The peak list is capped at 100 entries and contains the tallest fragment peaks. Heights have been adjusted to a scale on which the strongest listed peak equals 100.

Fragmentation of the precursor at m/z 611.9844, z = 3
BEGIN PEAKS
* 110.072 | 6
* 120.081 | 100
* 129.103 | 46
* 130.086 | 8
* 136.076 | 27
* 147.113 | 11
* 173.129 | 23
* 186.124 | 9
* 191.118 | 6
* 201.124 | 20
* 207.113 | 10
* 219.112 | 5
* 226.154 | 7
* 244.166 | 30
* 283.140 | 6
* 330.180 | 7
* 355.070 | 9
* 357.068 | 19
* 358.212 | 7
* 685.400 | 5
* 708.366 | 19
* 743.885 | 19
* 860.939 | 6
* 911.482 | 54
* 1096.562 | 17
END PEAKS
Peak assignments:
| m/z | ion |
|---|---|
| 147.113 | y1 |
| 244.166 | y2 |
| 358.212 | y3 |
| 685.400 | y6 |
| 911.482 | y8 |
| 708.366 | y13^2 |
| 743.885 | y14^2 |
| 860.939 | y16^2 |
| 201.124 | b2 |
| 129.103 | y1-18 |
| 130.086 | y1-17 |
| 330.180 | b3-18 |
| 173.129 | a2 |
| 186.124 | internal-GK |
| 191.118 | internal-FA-28 |
| 219.112 | internal-FA |
| 120.081 | immonium F |
Peptide call: ISFAGFDGKPEDVLNPK, 99%
Mods: none | Chemical formula: C84H128N20O26 | Calculated mass: 1832.9309 Da | Error: +0.3 ppm | Share of listed intensity explained: 79% | Bond coverage: 9 of 16 | Order not shown by the fragments: G5-K9, P10-E11, D12-L14

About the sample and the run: Digest: trypsin. Which instrument? Q Exactive.